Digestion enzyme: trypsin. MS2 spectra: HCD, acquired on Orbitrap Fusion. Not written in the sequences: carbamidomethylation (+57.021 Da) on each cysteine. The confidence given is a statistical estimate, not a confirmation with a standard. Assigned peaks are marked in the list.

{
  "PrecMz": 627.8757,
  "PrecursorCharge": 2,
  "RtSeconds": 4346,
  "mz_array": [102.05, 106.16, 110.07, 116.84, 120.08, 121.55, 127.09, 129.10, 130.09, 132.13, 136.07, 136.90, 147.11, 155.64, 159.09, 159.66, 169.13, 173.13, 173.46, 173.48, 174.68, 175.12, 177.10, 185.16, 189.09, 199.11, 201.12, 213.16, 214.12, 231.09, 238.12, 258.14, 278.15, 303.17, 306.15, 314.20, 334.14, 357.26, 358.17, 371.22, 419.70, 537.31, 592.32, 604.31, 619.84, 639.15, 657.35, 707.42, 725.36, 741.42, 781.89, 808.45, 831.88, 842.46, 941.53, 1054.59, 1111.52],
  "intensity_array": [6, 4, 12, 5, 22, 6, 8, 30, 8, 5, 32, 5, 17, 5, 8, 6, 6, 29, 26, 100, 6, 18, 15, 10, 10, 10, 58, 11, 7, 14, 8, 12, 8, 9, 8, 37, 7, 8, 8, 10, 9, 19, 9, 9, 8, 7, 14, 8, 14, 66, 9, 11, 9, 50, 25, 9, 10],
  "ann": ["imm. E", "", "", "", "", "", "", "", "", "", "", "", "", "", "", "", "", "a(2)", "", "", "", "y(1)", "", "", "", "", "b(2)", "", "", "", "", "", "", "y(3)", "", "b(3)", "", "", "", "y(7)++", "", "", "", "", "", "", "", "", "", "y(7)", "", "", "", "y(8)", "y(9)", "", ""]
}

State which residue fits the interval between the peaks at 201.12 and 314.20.
The distance between the peaks is 113.08, which fits the residue mass of leucine or isoleucine (L/I), 113.08.

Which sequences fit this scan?
  SLLVTPVLEAGR (confidence 0.99)

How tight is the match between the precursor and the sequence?
Error in ppm: +2.0 (calculated m/z 627.8744).

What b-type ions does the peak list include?
b2 and b3.